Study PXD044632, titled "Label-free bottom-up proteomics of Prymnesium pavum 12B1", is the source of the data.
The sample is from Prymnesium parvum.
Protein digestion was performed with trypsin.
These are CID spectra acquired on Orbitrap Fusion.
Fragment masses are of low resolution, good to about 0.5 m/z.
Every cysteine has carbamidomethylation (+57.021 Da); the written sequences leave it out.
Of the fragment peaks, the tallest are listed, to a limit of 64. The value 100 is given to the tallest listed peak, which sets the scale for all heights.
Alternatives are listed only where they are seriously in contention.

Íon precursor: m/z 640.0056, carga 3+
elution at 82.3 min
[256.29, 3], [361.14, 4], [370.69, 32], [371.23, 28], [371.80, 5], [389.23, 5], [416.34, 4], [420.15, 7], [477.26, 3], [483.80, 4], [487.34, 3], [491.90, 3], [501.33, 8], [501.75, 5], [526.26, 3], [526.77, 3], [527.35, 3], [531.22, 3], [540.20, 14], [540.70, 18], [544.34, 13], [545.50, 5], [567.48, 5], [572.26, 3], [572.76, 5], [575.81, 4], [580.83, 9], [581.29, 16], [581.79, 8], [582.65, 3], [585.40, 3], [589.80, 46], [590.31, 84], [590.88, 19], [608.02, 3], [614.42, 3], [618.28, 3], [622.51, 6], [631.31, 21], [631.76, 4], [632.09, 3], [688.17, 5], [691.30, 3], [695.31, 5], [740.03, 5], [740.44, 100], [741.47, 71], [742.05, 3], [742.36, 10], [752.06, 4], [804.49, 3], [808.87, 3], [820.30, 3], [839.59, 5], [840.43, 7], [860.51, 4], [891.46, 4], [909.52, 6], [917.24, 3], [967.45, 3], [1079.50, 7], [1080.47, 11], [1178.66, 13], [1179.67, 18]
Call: HLSANGGVDDLVPVGALQR
P(correct): 90%
Other contenders: none found
Mods: none | Molecular formula: C82H136N26O27 | Monoisotopic mass: 1917.0068 Da | Mass error: -6.2 ppm | Backbone bonds with an ion: 6 of 18 | Taxon: Prymnesium parvum | Order not shown by the fragments: H1-D10, P13-V14, L17-R19
Fragment ions:
416.34 y3
487.34 y4
544.34 y5
740.44 y7
370.69 y7++
839.59 y8
483.80 b10++
1079.50 b11
540.70 b11++
1178.66 b12
589.80 b12++
752.06 b16++
527.35 y5-NH3
580.83 b12-H2O++
545.50 y5 iso1